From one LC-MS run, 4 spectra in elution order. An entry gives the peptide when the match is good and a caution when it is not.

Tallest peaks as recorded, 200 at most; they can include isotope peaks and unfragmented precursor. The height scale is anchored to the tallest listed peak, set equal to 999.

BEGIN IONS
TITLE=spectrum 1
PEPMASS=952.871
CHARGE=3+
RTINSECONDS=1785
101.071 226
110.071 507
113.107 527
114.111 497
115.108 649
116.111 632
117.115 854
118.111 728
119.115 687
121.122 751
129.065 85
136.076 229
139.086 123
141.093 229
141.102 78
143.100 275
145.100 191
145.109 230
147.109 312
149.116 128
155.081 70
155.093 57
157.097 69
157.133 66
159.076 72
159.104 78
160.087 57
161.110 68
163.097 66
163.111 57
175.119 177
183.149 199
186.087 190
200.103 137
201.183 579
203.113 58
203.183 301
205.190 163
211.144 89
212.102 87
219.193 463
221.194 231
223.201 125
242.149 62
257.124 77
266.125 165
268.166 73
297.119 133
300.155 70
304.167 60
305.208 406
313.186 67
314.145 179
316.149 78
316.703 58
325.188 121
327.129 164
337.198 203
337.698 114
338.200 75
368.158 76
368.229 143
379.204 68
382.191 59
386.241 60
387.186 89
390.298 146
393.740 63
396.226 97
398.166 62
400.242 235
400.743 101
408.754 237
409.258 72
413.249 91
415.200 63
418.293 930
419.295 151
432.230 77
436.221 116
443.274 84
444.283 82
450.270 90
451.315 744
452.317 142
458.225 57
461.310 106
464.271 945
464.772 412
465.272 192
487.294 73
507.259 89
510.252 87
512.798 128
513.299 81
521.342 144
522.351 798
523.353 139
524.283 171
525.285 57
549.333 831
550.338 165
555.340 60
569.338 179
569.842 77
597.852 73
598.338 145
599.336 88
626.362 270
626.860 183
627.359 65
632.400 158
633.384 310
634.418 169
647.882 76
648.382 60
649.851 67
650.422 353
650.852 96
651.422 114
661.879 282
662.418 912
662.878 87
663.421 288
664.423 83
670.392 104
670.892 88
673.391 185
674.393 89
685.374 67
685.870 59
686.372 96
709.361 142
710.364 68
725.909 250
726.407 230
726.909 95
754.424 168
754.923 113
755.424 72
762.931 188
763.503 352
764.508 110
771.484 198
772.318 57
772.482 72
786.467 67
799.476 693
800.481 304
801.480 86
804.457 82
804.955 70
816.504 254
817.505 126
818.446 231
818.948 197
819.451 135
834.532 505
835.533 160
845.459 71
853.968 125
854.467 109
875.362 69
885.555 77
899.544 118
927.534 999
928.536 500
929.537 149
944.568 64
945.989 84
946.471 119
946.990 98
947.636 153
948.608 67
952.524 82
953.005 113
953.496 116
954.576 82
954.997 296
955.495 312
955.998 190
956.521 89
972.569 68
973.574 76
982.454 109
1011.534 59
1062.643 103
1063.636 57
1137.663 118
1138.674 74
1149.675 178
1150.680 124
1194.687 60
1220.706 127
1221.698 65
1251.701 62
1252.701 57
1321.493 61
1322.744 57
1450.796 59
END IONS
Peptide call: (itraq8)-IMIHQPLGGAQGQASDIAIQAK(itraq8) picked at isotope +1
Probability correct: 99%
Modified residues: an iTRAQ 8-plex tag on the N-terminus and an iTRAQ 8-plex tag on K22
Protein: ATP-dependent Clp protease proteolytic subunit (clpP, B0JL95)
Position in protein: 148-169
Stretches of unproven order: I19-Q20
Annotation:
* 451.315 = y1
* 522.351 = y2
* 763.503 = y4
* 834.532 = y5
* 1062.643 = y7
* 1149.675 = y8
* 1220.706 = y9
* 418.293 = b1
* 549.333 = b2
* 662.418 = b3
* 799.476 = b4
* 400.242 = b4^2
* 927.534 = b5
* 464.271 = b5^2
* 512.798 = b6^2
* 1137.663 = b7
* 569.338 = b7^2
* 1194.687 = b8
* 597.852 = b8^2
* 1251.701 = b9
* 626.362 = b9^2
* 1322.744 = b10
* 661.879 = b10^2
* 1450.796 = b11
* 725.909 = b11^2
* 754.424 = b12^2
* 818.446 = b13^2
* 853.968 = b14^2
* 954.997 = b16^2
* 1011.534 = b17^2
* 632.400 = y3-18
* 633.384 = y3-17
* 956.521 = y17-17^2
* 845.459 = b14-17^2
* 945.989 = b16-18^2
* 946.471 = b16-17^2
* 390.298 = a1
* 521.342 = a2
* 634.418 = a3
* 771.484 = a4
* 899.544 = a5
* 129.065 = internal-GA
* 159.076 = internal-AS
* 183.149 = internal-PL-28
* 186.087 = internal-QG
* 200.103 = internal-AQ
* 211.144 = internal-PL
* 242.149 = internal-IQ
* 257.124 = internal-GAQ
* 266.125 = internal-HQ
* 268.166 = internal-PLG
* 300.155 = internal-DIA
* 313.186 = internal-AIQ
* 314.145 = internal-QGQ
* 316.149 = internal-SDI
* 325.188 = internal-PLGG
* 382.191 = internal-MIH
* 387.186 = internal-ASDI
* 524.283 = internal-PLGGAQ
* 101.071 = immonium Q
* 110.071 = immonium H
* 113.107 = reporter ion
* 114.111 = reporter ion
* 115.108 = reporter ion
* 116.111 = reporter ion
* 117.115 = reporter ion
* 118.111 = reporter ion
* 119.115 = reporter ion
* 121.122 = reporter ion
* 400.743 = b4^2 isotope
* 419.295 = b1 isotope
* 452.317 = y1 isotope
* 464.772 = b5^2 isotope
* 465.272 = b5^2 2nd isotope
* 513.299 = b6^2 isotope
* 523.353 = y2 isotope
* 525.285 = internal-PLGGAQ isotope
* 550.338 = b2 isotope
* 569.842 = b7^2 isotope
* 626.860 = b9^2 isotope
* 627.359 = b9^2 2nd isotope
* 663.421 = b3 isotope
* 664.423 = b3 2nd isotope
* 726.407 = b11^2 isotope
* 726.909 = b11^2 2nd isotope
* 754.923 = b12^2 isotope
* 755.424 = b12^2 2nd isotope
* 764.508 = y4 isotope
* 772.482 = a4 isotope
* 800.481 = b4 isotope
* 801.480 = b4 2nd isotope
* 818.948 = b13^2 isotope
* 819.451 = b13^2 2nd isotope
* 835.533 = y5 isotope
* 854.467 = b14^2 isotope
* 928.536 = b5 isotope
* 929.537 = b5 2nd isotope
* 955.495 = b16^2 isotope
* 955.998 = b16^2 2nd isotope
* 1138.674 = b7 isotope
* 1150.680 = y8 isotope
* 1252.701 = b9 isotope

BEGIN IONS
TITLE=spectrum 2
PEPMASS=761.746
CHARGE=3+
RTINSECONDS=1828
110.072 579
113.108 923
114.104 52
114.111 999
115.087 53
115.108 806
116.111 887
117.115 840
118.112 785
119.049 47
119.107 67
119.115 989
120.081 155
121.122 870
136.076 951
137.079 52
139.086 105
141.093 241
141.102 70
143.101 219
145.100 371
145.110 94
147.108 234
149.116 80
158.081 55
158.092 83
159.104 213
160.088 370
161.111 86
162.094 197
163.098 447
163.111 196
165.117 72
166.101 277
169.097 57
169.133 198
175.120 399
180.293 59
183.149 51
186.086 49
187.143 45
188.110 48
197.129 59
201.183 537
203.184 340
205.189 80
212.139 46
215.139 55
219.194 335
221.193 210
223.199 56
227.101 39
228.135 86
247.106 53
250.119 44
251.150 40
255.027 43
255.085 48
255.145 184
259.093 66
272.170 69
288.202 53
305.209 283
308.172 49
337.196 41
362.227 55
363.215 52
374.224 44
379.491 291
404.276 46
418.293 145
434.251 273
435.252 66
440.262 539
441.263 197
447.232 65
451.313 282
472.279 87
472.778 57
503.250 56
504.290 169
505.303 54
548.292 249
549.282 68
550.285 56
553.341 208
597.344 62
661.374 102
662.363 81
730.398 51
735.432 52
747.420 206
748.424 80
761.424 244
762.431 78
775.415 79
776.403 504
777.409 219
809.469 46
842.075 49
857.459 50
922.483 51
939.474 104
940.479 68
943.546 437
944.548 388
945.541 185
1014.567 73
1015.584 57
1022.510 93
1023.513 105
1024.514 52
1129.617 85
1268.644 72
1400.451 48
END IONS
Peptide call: (itraq8)-ENLN(deam)YTLNAPVGHLPAPR picked at isotope +2
Probability correct: 80%
Not ruled out: (itraq8)-EN(deam)LNYTLNAPVGHLPAPR picked at isotope +2 [10%]
Protein: Periplasmic protein (MAE_40910, B0JR44)
Position in protein: 151-168
Annotation for the first candidate:
* 175.120 = y1
* 272.170 = y2
* 440.262 = y4
* 553.341 = y5
* 747.420 = y7
* 374.224 = y7^2
* 943.546 = y9
* 472.279 = y9^2
* 1014.567 = y10
* 434.251 = b1
* 548.292 = b2
* 661.374 = b3
* 776.403 = b4
* 939.474 = b5
* 158.092 = y1-17
* 255.145 = y2-17
* 337.196 = y6-17^2
* 730.398 = y7-17
* 1022.510 = b6-18
* 1023.513 = b6-17
* 308.172 = internal-GHL
* 504.290 = internal-PVGHL
* 110.072 = immonium H
* 136.076 = immonium Y
* 305.209 = whole tag
* 113.108 = reporter ion
* 114.104 = reporter ion
* 114.111 = reporter ion
* 115.108 = reporter ion
* 116.111 = reporter ion
* 117.115 = reporter ion
* 118.112 = reporter ion
* 119.107 = reporter ion
* 119.115 = reporter ion
* 121.122 = reporter ion
* 137.079 = immonium Y isotope
* 435.252 = b1 isotope
* 441.263 = y4 isotope
* 472.778 = y9^2 isotope
* 748.424 = y7 isotope
* 777.409 = b4 isotope
* 940.479 = b5 isotope
* 944.548 = y9 isotope
* 1024.514 = b6-17 isotope

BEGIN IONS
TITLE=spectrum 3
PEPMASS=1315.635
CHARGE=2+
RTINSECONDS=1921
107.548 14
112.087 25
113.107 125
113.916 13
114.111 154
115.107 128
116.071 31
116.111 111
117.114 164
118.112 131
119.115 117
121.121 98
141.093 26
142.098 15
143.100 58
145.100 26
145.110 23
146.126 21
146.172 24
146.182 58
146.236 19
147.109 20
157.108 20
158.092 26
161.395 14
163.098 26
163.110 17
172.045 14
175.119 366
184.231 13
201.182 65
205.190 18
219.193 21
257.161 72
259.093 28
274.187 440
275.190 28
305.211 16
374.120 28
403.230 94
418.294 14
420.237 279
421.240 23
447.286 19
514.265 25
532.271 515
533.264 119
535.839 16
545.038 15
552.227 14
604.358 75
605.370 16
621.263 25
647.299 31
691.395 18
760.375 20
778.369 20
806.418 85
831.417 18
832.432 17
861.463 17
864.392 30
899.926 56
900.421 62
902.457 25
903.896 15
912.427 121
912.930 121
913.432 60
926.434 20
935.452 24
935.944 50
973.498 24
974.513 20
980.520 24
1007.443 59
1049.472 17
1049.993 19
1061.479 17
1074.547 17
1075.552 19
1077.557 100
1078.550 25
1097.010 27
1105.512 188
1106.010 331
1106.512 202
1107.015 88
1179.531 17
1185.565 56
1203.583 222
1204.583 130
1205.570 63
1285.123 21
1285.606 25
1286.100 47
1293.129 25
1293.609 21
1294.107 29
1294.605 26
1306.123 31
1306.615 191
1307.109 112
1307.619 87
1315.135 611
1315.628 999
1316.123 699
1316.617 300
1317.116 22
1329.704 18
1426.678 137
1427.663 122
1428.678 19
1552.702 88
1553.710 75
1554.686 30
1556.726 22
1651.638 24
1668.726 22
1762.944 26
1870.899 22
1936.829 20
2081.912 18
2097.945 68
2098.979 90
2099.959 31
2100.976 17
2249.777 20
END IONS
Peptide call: (itraq8)-DIASDRDFSDETAAAIDEEVR picked at isotope +1
Probability correct: 99%
Modified residues: an iTRAQ 8-plex tag on the N-terminus
Protein: ATP-dependent zinc metalloprotease FtsH (ftsH, B0JN40)
Position in protein: 543-563
Stretches of unproven order: I2-A3, R6-D7, F8-D10
Annotation:
* 175.119 = y1
* 274.187 = y2
* 403.230 = y3
* 532.271 = y4
* 647.299 = y5
* 760.375 = y6
* 831.417 = y7
* 902.457 = y8
* 973.498 = y9
* 1074.547 = y10
* 1203.583 = y11
* 1552.702 = y14
* 912.427 = y16^2
* 1105.512 = y20^2
* 420.237 = b1
* 604.358 = b3
* 691.395 = b4
* 806.418 = b5
* 1077.557 = b7
* 1426.678 = b10
* 778.369 = b11^2
* 864.392 = b13^2
* 899.926 = b14^2
* 935.452 = b15^2
* 2097.945 = b17
* 157.108 = y1-18
* 158.092 = y1-17
* 257.161 = y2-17
* 514.265 = y4-18
* 1185.565 = y11-18
* 903.896 = y16-17^2
* 1097.010 = y20-17^2
* 926.434 = b15-18^2
* 1306.123 = parent-18^2
* 1306.615 = parent-17^2
* 1315.135 = parent^2
* 259.093 = internal-EE
* 374.120 = internal-DEE
* 112.087 = immonium R-17
* 305.211 = whole tag
* 113.107 = reporter ion
* 114.111 = reporter ion
* 115.107 = reporter ion
* 116.111 = reporter ion
* 117.114 = reporter ion
* 118.112 = reporter ion
* 119.115 = reporter ion
* 121.121 = reporter ion
* 275.190 = y2 isotope
* 421.240 = b1 isotope
* 900.421 = b14^2 isotope
* 912.930 = y16^2 isotope
* 913.432 = y16^2 2nd isotope
* 1075.552 = y10 isotope
* 1106.010 = y20^2 isotope
* 1106.512 = y20^2 2nd isotope
* 1107.015 = y20^2 3rd isotope
* 1204.583 = y11 isotope
* 1307.109 = parent-17^2 isotope
* 1307.619 = parent-17^2 2nd isotope
* 1315.628 = parent^2 isotope
* 1316.123 = parent^2 2nd isotope
* 1316.617 = parent^2 3rd isotope
* 1553.710 = y14 isotope

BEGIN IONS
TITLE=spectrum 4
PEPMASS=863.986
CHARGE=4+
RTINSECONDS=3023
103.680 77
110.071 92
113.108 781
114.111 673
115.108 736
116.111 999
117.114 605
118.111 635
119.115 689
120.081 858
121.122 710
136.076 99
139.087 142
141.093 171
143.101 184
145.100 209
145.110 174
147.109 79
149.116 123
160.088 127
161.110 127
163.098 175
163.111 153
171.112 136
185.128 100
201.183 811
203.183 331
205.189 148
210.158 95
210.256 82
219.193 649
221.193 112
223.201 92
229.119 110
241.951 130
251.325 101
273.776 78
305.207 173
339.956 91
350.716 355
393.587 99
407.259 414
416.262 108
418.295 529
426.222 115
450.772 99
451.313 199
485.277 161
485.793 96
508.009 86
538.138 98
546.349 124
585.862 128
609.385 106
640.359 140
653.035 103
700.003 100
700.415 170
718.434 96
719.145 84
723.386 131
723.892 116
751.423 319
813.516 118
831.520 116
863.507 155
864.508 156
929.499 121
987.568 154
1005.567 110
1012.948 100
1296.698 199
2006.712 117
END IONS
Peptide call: (itraq8)-IQATLSSFSGILAVELAC(cam)DK(itraq8)EGTK(itraq8) picked at isotope +2
Probability correct: 90%
Modified residues: an iTRAQ 8-plex tag on the N-terminus, carbamidomethylation on C18, an iTRAQ 8-plex tag on K20 and an iTRAQ 8-plex tag on K24
Protein: Cyanophycin synthetase (cphA, B0JJC6)
Position in protein: 201-224
Stretches of unproven order: A3-T4, F8-G10, I11-A13, V14-A17, C18-D19, K20-E21, G22-T23
Annotation:
* 451.313 = y1
* 609.385 = y3
* 585.862 = y5^2
* 723.386 = y7^2
* 929.499 = y11^2
* 418.295 = b1
* 546.349 = b2
* 718.434 = b4
* 831.520 = b5
* 1005.567 = b7
* 1296.698 = b10
* 700.415 = b4-18
* 813.516 = b5-18
* 987.568 = b7-18
* 113.108 = reporter ion
* 114.111 = reporter ion
* 115.108 = reporter ion
* 116.111 = reporter ion
* 117.114 = reporter ion
* 118.111 = reporter ion
* 119.115 = reporter ion
* 121.122 = reporter ion
* 723.892 = y7^2 isotope

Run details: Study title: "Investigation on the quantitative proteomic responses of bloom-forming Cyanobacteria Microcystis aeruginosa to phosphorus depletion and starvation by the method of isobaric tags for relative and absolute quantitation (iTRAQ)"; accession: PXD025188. The sample analysed here came from Microcystis aeruginosa. Digestion protease: trypsin. How were the spectra acquired? On Q Exactive HF, using HCD.